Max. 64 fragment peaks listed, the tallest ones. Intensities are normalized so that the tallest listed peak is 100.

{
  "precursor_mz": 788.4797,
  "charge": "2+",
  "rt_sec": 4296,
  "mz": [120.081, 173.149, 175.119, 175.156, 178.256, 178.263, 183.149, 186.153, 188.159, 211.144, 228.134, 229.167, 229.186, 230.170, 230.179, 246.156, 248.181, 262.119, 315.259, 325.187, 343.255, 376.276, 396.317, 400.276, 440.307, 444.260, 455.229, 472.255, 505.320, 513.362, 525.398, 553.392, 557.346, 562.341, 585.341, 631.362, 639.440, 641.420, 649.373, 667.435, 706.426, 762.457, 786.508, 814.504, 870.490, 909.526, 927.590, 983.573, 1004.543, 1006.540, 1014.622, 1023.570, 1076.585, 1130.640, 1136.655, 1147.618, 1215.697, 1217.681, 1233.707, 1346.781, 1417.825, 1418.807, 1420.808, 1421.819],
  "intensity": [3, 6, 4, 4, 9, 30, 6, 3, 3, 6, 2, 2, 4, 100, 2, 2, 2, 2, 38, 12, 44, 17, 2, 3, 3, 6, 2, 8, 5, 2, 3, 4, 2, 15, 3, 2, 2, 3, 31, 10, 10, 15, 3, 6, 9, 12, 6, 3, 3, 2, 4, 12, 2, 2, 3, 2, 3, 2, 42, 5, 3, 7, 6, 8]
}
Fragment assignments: 376.276 = y1 | 505.320 = y2 | 562.341 = y3 | 649.373 = y4 | 762.457 = y5 | 909.526 = y6 | 1023.570 = y7 | 1136.655 = y8 | 1233.707 = y9 | 343.255 = b1 | 440.307 = b2 | 553.392 = b3 | 667.435 = b4 | 814.504 = b5 | 927.590 = b6 | 1014.622 = b7 | 631.362 = y4-18 | 1006.540 = y7-17 | 1215.697 = y9-18 | 315.259 = a1 | 525.398 = a3 | 639.440 = a4 | 786.508 = a5 | 183.149 = int PL-28 | 211.144 = int PL | 228.134 = int LN | 262.119 = int NF | 325.187 = int PLN | 472.255 = int PLNF | 585.341 = int PLNFL | 120.081 = F immonium | 230.170 = intact tag
Putative peptide: [TMT6plex]-LPLNFLSGEK[TMT6plex] (confident)
Modifications: a TMT 6/10/11-plex tag on the N-terminus and a TMT 6/10/11-plex tag on K10
Molecular formula: C68[13C]8H124N14[15N]2O19
Calculated mass: 1574.9438 Da
Matched intensity: 73%
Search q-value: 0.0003
Observed mass: 1574.945 Da

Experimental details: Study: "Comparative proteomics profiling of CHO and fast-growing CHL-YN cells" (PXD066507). Species sampled: Cricetulus griseus. Recorded for this sample: tmt channels: CHO-K1-IgG cells, CHL-YN-IgG cells, lung tissue (triplicates); fraction: 23. The peptides result from digestion with trypsin. Acquisition: HCD on Orbitrap Fusion Lumos.